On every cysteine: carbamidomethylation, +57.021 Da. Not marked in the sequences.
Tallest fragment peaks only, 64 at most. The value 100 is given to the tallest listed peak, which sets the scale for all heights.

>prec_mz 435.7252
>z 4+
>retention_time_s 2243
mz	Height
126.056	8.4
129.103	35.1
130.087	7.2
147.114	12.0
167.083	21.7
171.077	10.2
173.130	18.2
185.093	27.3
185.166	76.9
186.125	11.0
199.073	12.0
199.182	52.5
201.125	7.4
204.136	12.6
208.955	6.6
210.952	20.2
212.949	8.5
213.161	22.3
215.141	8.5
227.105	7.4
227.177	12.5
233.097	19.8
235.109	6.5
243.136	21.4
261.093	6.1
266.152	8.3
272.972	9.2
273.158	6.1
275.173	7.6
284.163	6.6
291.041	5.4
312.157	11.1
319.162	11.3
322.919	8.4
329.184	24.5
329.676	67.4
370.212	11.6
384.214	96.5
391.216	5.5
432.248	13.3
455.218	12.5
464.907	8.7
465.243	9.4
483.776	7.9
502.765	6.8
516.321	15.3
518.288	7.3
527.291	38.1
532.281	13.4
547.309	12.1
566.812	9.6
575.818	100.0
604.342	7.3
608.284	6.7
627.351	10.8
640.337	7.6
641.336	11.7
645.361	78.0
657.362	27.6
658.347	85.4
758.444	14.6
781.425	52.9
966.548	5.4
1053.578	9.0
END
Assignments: 147.114 = y1 +K; 547.309 = y5; 781.425 = y7 +PH; 391.216 = y7(2+); 966.548 = y9 +GK; 483.776 = y9(2+); 1053.578 = y10 +S; 527.291 = y10(2+); 575.818 = y11(2+) +P; 384.214 = y11(3+); 641.336 = y12(2+) +M; 129.103 = y1-18; 130.087 = y1-17; 518.288 = y10-18(2+); 566.812 = y11-18(2+); 199.073 = b2-18; 312.157 = b3-18; 273.158 = int SGK; 370.212 = int PSGK
Rank 1: ESIEMPSGKPHLGTEK (90%)
PTMs: none
Elemental formula: C74H122N20O26S
Precursor error: +9.0 ppm
Explained intensity: 35%
Cleavages seen: 7 of 15
Source protein: CCR4-NOT transcription complex subunit 6 (CNOT6, Q9ULM6)
Protein positions: 337-352
Observed mass: 1738.872 Da

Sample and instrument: Sample: Homo sapiens. Digestion of the proteins employed trypsin. Fragmentation used: HCD.